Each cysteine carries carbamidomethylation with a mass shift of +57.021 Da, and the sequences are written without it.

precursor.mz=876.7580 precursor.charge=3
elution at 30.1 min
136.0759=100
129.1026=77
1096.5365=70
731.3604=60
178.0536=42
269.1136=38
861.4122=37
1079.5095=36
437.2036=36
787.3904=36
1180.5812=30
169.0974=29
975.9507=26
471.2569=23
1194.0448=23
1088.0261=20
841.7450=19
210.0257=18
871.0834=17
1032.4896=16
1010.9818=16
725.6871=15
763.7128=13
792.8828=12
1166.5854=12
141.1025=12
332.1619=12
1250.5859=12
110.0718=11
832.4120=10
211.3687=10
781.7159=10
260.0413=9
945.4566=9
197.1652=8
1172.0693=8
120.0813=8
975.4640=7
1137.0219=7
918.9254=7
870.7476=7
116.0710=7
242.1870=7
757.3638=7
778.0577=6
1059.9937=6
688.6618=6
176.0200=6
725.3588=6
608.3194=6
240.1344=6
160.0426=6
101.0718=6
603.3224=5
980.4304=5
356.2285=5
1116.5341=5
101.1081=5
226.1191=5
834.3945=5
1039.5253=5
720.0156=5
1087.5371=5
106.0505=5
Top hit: KLNDHAAAIRDCERALQNDPAYS
ID confidence: firm
Modified residues: only the fixed ones
Precursor mass error: +0.4 ppm
Share of listed intensity explained: 51%
Cleavages seen: 10 of 22
Stretches of unproven order: A7-D11, C12-D19, P20-A21
Peaks accounted for: 106.0505 (y1); 269.1136 (y2); 437.2036 (y4); 975.4640 (y17^2+); 1010.9818 (y18^2+); 1079.5095 (y19^2+); 1137.0219 (y20^2+); 1194.0448 (y21^2+); 1250.5859 (y22^2+); 242.1870 (b2); 356.2285 (b3); 471.2569 (b4); 608.3194 (b5); 603.3224 (b11^2+); 1096.5365 (b19^2+); 1180.5812 (b21^2+); 1087.5371 (b19-H2O^2+); 1088.0261 (b19-NH3^2+); 1172.0693 (b21-NH3^2+); 101.1081 (a1); 870.7476 (p-H2O^3+); 871.0834 (p-NH3^3+); 141.1025 (internal-PA-CO); 169.0974 (internal-PA); 332.1619 (internal-PAY); 101.0718 (imm(Q)); 110.0718 (imm(H)); 136.0759 (imm(Y))

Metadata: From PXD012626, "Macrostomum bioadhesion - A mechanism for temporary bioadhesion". Origin (species): Macrostomum lignano. Sample conditions: strain: DV1; material: tail tissue; extract: deglycosylated. The sample was digested using Lys-N. Note that the data were acquired on Q Exactive with HCD fragmentation.